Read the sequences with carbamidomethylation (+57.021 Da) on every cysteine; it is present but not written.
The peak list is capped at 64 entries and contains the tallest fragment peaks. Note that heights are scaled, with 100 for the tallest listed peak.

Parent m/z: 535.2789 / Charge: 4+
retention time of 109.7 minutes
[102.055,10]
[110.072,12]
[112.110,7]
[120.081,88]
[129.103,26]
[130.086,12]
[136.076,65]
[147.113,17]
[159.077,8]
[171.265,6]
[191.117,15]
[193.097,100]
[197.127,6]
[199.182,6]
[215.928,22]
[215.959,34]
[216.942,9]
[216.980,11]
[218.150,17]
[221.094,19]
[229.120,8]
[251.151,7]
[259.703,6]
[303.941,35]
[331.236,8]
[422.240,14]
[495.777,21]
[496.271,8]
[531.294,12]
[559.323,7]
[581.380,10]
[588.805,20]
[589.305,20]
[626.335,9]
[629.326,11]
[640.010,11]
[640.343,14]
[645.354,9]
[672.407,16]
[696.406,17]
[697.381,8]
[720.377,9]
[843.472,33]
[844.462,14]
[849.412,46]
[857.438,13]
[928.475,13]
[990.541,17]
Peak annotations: 147.11 y(1) +K; 218.15 y(2) +A; 331.24 y(3) +L; 581.38 y(5) +HL; 696.41 y(6) +D; 843.47 y(7) +F; 422.24 y(7)²⁺; 990.54 y(8) +F; 495.78 y(8)²⁺; 531.29 y(9)²⁺ +A; 588.81 y(10)²⁺ +D; 645.35 y(11)²⁺ +L; 640.01 y(16)³⁺; 221.09 b(2) +GY; 720.38 b(6); 849.41 b(7) +E; 129.10 y(1)-H2O; 130.09 y(1)-NH3; 193.10 a(2); 229.12 int. LD; 251.15 int. HL; 102.06 E immonium; 110.07 H immonium; 120.08 F immonium; 136.08 Y immonium; 589.31 y(10)²⁺ M+1; 640.34 y(16)³⁺ M+1
Best match: GYIRETELDAFFDHLLAK (99%)
Modifications: none | Elemental formula: C99H148N24O29 | Error: +1.0 ppm | Intensity explained: 71% | Backbone bonds with an ion: 12 of 17 | Protein: Secretagogin (Scgn, Q91WD9) | Position in protein: 30-47 | Stretches of unproven order: G1-Y2, I3-T6, H14-L15

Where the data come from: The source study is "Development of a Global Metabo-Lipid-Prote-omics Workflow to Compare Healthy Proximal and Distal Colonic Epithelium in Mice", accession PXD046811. The sample derives from Mus musculus. Sample conditions: genotype: wild type; health: healthy. Cleaved with trypsin. Tandem mass spectra were obtained on Q Exactive HF-X by means of HCD fragmentation.